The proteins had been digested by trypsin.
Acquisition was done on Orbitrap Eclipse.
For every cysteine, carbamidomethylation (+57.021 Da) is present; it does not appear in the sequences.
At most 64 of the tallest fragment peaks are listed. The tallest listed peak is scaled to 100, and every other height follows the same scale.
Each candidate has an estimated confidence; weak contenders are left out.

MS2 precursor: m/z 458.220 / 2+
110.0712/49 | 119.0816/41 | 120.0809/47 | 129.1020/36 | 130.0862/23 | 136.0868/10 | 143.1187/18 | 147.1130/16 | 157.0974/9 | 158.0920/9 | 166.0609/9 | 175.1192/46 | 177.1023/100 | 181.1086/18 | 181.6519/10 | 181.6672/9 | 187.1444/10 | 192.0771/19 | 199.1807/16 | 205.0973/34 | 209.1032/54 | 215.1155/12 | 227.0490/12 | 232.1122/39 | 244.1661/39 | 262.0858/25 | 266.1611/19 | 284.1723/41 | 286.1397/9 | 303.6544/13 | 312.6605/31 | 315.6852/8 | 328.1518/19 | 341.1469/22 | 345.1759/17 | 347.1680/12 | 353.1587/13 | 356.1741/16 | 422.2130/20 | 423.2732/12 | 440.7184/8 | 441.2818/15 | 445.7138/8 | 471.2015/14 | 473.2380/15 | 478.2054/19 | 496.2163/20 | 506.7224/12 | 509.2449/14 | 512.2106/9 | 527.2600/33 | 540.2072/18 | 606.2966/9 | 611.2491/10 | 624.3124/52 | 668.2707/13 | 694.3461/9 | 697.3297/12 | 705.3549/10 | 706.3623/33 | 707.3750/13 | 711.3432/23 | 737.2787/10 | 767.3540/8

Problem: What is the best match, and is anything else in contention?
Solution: GFSPGADHK
Certainty: 0.99
Alternatives: n/a

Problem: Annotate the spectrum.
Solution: 110.0712 (H immonium) | 120.0809 (F immonium) | 129.1020 (y1-H2O) | 130.0862 (y1-NH3) | 147.1130 (y1) | 177.1023 (a2) | 205.0973 (b2) | 266.1611 (y2-H2O) | 284.1723 (y2) | 303.6544 (y6-H2O²⁺) | 312.6605 (y6²⁺) | 341.1469 (internal PGAD) | 347.1680 (y7-H2O²⁺) | 356.1741 (y7²⁺) | 478.2054 (internal PGADH) | 509.2449 (y5-H2O) | 527.2600 (y5) | 606.2966 (y6-H2O) | 624.3124 (y6) | 711.3432 (y7)

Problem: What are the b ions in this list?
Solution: b2.

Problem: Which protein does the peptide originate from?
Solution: Probable enoyl-CoA hydratase EchA12 (echA12, P9WNN7), residues 75 to 83.

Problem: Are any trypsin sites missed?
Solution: Missed sites: 0.

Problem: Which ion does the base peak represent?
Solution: m/z 177.1023 = a2; the first 2 residues (GF), charge 1+, minus CO.